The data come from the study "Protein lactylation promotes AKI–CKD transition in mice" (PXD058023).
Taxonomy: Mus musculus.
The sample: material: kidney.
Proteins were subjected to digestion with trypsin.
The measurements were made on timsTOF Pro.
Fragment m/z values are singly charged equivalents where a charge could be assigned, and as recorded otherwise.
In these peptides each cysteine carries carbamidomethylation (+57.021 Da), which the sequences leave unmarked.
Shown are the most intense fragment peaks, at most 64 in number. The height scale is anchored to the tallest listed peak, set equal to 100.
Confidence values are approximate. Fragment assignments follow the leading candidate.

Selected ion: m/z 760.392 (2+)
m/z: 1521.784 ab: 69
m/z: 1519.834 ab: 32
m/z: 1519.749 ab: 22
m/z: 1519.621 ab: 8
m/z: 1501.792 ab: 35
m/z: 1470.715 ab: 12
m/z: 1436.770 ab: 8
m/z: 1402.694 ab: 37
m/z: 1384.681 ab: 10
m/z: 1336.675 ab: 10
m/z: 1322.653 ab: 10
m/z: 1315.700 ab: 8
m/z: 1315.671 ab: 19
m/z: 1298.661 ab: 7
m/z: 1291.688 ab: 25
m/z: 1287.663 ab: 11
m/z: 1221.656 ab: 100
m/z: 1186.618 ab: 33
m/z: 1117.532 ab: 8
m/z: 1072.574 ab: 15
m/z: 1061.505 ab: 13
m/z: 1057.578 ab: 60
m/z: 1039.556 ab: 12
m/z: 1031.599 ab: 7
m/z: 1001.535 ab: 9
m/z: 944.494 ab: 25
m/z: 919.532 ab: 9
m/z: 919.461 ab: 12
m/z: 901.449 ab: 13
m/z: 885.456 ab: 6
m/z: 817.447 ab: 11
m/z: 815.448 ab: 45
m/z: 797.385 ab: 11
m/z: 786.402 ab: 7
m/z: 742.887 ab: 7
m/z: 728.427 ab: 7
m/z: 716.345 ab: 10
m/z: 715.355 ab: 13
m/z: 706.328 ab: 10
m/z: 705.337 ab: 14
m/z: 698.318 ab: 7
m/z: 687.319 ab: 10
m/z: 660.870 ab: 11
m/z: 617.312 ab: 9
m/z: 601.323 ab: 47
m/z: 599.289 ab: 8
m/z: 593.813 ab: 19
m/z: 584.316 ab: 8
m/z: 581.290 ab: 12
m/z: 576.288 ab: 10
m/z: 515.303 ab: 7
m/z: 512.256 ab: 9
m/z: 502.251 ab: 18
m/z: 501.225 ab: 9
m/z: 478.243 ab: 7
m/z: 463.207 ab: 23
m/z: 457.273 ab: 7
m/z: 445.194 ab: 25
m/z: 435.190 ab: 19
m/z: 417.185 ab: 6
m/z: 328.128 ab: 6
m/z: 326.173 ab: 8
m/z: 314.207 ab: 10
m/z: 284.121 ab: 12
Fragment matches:
y4 463.207
y5 +I 576.288
y6 +E 705.337
y7 +K(+86.04) 919.461
b5 502.251
b6 +V 601.323
b7 +K(+86.04) 815.448
b8 +E 944.494
b9 +I 1057.578
b10 +E 1186.618
b10^2 593.813
b11 +E 1315.671
b12 +S 1402.694
y4-18 445.194
y6-18 687.319
y7-18 901.449
b12-18 1384.681
a11 1287.663
int(VK(+86.04)) 314.207
Possible identities: {"VVSSEVK(+86.04)EIEESV": 0.90}
Elemental formula: C65H110N14O27
From protein: Keratin, type I cytoskeletal 20 (Krt20, Q9D312)
Location: 419-431
Organism: Mus musculus
Measured neutral mass: 1518.769 Da
Residues the ladder does not order: V1-E5